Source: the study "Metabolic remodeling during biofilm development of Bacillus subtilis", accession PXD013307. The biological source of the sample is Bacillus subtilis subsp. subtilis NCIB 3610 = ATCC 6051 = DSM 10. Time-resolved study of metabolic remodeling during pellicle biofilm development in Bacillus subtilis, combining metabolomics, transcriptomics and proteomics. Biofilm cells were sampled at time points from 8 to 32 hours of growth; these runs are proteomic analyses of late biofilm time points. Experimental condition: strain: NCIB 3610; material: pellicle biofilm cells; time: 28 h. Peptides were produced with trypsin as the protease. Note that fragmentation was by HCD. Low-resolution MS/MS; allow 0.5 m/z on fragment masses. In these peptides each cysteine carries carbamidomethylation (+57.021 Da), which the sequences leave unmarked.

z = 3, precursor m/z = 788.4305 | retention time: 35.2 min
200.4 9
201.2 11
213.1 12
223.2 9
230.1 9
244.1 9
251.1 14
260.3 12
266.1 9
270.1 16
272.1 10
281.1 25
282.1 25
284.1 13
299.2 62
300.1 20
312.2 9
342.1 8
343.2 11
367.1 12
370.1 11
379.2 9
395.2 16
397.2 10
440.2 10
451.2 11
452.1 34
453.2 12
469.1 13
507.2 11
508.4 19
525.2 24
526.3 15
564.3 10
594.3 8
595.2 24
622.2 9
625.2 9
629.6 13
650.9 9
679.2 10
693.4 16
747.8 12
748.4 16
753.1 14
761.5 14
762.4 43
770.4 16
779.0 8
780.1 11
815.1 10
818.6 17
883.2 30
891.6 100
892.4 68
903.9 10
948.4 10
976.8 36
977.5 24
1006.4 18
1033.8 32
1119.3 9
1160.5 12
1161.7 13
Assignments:
y3	397.2
y4	525.2
y8	1006.4
y10	1160.5
y16++	891.6
y17++	948.4
y18++	976.8
b3	299.2
b5	469.1
y3-H2O	379.2
y4-H2O	507.2
b3-H2O	281.1
b4-NH3	395.2
b5-H2O	451.2
b5-NH3	452.1
b6-H2O	564.3
b15-H2O++	748.4
b7 or b14++	679.2
b5-NH3 isotope	453.2
Interpretation: QAVIGLPGGCHLGPRPIDQHIK 0.99
Molecular formula: C104H171N33O28S | Explained intensity: 39% | Protein: UDP-N-acetylglucosamine 1-carboxyvinyltransferase 2 (murAB, P19670) | Location: 107-128 | Species: Bacillus subtilis | Neutral mass: 2362.270 Da